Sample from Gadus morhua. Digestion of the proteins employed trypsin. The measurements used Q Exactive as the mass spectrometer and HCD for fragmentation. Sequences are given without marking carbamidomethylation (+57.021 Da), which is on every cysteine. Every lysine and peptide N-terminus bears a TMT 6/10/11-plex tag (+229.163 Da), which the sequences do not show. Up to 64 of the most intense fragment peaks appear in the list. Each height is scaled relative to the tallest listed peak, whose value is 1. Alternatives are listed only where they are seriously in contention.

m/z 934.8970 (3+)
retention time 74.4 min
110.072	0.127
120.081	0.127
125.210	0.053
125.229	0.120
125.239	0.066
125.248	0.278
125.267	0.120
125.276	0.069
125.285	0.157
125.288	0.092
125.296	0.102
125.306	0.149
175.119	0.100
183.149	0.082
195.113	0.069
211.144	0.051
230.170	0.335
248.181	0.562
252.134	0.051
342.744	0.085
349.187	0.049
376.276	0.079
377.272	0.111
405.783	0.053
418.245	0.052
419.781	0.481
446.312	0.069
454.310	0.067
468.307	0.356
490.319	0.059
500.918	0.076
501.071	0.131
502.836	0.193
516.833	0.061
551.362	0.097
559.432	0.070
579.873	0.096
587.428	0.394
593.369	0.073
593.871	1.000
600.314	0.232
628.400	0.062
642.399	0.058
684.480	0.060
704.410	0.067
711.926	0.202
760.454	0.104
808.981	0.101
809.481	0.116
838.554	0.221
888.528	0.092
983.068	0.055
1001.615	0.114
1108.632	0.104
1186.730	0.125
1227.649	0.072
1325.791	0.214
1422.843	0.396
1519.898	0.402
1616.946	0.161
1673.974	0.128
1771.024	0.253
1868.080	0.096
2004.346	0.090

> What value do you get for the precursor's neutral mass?
Taking the proton mass 1.00728 off the m/z and then multiplying by 3 gives 2801.669 Da.

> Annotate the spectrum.
175.119	y1+
704.410	y6+
888.528	y8+
1001.615	y9+
1325.791	y12+
1422.843	y13+
711.926	y13++
1519.898	y14+
760.454	y14++
1616.946	y15+
808.981	y15++
1673.974	y16+
1771.024	y17+
1868.080	y18+
983.068	y19++
1108.632	y22++
587.428	b1+
684.480	b2+
342.744	b2++
838.554	b4+
419.781	b4++
468.307	b5++
516.833	b6++
1186.730	b8+
593.871	b8++
642.399	b9++
559.432	a1+
183.149	int. IP-CO
195.113	int. PP
211.144	int. IP
252.134	int. PPG
349.187	int. PPGP
230.170	tag ion
809.481	y15++ 13C

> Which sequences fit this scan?
KPPGPPPGPPPPQVLALYGIPVR
P(correct): 99%

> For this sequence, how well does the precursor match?
From the calculated m/z, 934.8981, an error of -1.2 ppm follows.

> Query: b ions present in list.
b1, b2, b4, b5, b6, b8 and b9.

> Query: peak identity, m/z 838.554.
m/z 838.554 is labelled b4+, which refers to the first 4 residues (KPPG), charge 1+.

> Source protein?
Wbp11/ELF5/Saf1 N-terminal domain-containing protein (A0A8C5A220), residues 194 to 216.